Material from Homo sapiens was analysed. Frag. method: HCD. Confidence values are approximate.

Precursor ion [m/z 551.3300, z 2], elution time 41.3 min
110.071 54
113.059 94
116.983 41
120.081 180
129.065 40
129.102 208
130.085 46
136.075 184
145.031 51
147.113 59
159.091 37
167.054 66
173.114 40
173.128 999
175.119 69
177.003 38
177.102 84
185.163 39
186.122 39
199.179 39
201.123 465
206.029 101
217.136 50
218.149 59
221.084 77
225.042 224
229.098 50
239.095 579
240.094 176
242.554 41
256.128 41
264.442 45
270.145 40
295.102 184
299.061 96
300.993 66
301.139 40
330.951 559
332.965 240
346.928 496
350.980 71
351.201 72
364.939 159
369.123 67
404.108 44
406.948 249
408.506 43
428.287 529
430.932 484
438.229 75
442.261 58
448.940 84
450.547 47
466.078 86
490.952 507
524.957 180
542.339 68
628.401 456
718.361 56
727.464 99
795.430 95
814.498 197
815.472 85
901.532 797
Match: SLSSVSLPLAK (0.99)
Mods: none
Monoisotopic mass: 1100.6441 Da
Explained intensity: 38%
Bond coverage: 7 of 10
Neutral mass: 1100.645 Da
Identified fragments: y1 147.113; y2 218.149; y4 428.287; y6 628.401; y7 727.464; y8 814.498; y9 901.532; b2 201.123; y1-H2O 129.102; y1-NH3 130.085; y9-H2O++ 442.261; b3-H2O 270.145; a2 173.128